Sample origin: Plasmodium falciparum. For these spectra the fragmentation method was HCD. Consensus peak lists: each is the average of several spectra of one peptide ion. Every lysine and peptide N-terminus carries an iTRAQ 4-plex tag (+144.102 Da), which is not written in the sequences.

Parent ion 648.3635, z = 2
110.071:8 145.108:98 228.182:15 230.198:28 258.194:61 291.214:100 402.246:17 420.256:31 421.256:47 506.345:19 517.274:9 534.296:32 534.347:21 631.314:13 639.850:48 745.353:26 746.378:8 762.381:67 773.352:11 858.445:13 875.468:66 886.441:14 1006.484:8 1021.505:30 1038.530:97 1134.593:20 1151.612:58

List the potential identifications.
IYLNNNEK
Match confidence: confident, 99%
Runners-up: none close

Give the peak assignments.
tag ion = 145.108; a1 = 230.198; b1 = 258.194; y1 = 291.214; y2-H2O = 402.246; y2 = 420.256; b2 = 421.256; a3 = 506.345; y3-NH3 = 517.274; y3 = 534.296; y4-NH3 = 631.314; precursor-NH3++ = 639.850; y5-NH3 = 745.353; y5 = 762.381; y6 = 875.468; y7-NH3 = 1021.505; y7 = 1038.530

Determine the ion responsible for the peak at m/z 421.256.
The signal at m/z 421.256 is annotated b2: the first 2 residues (IY), charge 1+.

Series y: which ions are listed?
y1, y2, y3, y5, y6 and y7.

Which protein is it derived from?
Uncharacterized protein PF3D7_0210200 (PF3D7_0210200, O96185), residues 2003 to 2010.

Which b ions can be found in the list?
b1 and b2.